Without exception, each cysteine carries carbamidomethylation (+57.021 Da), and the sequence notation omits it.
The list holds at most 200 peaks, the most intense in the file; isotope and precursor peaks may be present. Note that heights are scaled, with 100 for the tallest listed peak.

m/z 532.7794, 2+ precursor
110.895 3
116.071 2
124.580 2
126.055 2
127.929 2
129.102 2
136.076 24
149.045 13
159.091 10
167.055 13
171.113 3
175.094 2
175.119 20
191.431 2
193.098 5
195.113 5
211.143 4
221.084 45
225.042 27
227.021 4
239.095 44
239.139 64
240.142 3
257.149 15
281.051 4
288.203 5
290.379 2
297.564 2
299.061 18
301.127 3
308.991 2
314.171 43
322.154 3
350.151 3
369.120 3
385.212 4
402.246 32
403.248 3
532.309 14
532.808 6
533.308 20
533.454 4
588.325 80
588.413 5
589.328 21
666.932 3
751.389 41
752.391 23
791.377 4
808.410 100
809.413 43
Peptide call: [+42.0106]-TLGYWNIR, confident, 99%
Modifications: acetylation on the N-terminus
Elemental formula: C50H73N13O13
Precursor mass error: -0.8 ppm
Bonds covered: 6 of 7
Source protein: Glutathione S-transferase Mu 2 (GSTM2, P28161)
Protein's organism: Homo sapiens
Stretches of unproven order: T1-L2
Assignments:
- y1, 175.119
- y2, 288.203
- y3, 402.246
- y4, 588.325
- y5, 751.389
- y6, 808.410
- b2, 257.149
- b3, 314.171
- y6-NH3, 791.377
- b2-H2O, 239.139
- a1, 116.071
- internal-LG, 171.113
- internal-WN, 301.127
- internal-YW-CO, 322.154
- internal-YW, 350.151
- immonium Y, 136.076
- immonium W, 159.091
- b2-H2O iso1, 240.142
- y3 iso1, 403.248
- y4 iso1, 589.328
- y5 iso1, 752.391
- y6 iso1, 809.413

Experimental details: Sample species: Homo sapiens. Fragmented using HCD.